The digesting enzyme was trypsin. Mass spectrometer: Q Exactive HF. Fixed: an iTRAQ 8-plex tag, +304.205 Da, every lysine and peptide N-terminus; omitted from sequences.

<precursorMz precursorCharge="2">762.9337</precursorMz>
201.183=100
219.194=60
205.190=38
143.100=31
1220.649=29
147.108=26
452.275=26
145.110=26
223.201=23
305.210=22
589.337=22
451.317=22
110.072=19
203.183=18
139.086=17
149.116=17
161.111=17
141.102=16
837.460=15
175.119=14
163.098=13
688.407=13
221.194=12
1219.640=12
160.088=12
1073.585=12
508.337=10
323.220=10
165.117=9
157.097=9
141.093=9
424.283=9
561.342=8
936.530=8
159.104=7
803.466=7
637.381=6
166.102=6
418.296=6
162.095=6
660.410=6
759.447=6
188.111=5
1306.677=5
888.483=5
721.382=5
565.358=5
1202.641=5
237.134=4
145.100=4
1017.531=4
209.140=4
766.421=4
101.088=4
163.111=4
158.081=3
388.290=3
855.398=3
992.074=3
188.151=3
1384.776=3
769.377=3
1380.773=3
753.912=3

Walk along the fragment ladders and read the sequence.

The neutral mass of the precursor (m/z 762.9337, 2+) is 1523.853 Da.

Reading the y ions from the C-terminus, with water plus a proton (19.018) as the start:
y1 451.317: +432.299 = K(+304.21)
y2 508.337: +57.020 = G
y3 637.381: +129.044 = E
y4 766.421: +129.040 = E
y5 837.460: +71.039 = A
y6 936.530: +99.070 = V
y7 1073.585: +137.055 = H
Final y -> MH+: 451.28 = F with the terminal +304.21

b-ion ladder, read starting at the N-terminus, from a single proton (1.007):
b1 452.275: +451.268 = F with the terminal +304.21
b2 589.337: +137.062 = H
b3 688.407: +99.070 = V
b4 759.447: +71.040 = A
b5 888.483: +129.036 = E
b6 1017.531: +129.048 = E
Between the last b ion and the whole peptide (MH+ - H2O): 489.32 = a gap that could be G + K(+304.21)

The peptide FHVAEEGK is the match, with a theoretical mass of 1523.856 Da.

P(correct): 0.99
Peak assignments: 452.275 b1 | 305.210 whole tag | 589.337 b2 | 451.317 y1 | 110.072 imm H | 837.460 y5 | 688.407 b3 | 1073.585 y7 | 508.337 y2 | 424.283 a1 | 561.342 a2 | 936.530 y6 | 637.381 y3 | 660.410 a3 | 759.447 b4 | 888.483 b5 | 1017.531 b6 | 766.421 y4